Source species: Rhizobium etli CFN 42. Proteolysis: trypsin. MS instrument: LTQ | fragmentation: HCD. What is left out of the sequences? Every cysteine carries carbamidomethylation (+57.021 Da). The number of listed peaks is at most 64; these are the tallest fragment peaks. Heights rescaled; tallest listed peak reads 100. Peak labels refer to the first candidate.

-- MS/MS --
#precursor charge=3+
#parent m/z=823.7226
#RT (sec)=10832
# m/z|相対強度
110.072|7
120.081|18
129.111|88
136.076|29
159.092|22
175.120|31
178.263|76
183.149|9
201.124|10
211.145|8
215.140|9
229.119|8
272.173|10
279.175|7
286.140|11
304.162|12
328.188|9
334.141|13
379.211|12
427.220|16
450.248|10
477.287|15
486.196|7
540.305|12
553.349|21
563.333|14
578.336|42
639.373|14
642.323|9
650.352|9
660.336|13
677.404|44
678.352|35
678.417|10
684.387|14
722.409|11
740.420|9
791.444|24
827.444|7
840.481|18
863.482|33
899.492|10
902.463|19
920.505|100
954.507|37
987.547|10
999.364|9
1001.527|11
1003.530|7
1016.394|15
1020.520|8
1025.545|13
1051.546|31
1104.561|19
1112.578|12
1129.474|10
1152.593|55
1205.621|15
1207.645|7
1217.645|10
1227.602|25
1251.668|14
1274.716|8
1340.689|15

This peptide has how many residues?
The peptide is 23 residues long.

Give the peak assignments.
y1 +R 175.120 | y3 +GF 379.211 | y4 +A 450.248 | y5 +I 563.333 | y7 +LD 791.444 | y8 +Y 954.507 | y9 +A 1025.545 | y10 +S 1112.578 | y11 +D 1227.602 | y12 +L 1340.689 | b5 486.196 | b10 1016.394 | b11 +I 1129.474 | b10-NH3 999.364 | F immonium 120.081 | Y immonium 136.076

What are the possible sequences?
NADNATDQDAILDSAYLDIAGFR - 0.99

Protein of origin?
Porin (ropAch1, Q2KAI4), residues 114 to 136; the same sequence is also encoded elsewhere (other genes: 1).

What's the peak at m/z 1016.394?
The annotation at m/z 1016.394 is b10, which stands for the first 10 residues (NADNATDQDA), charge 1+.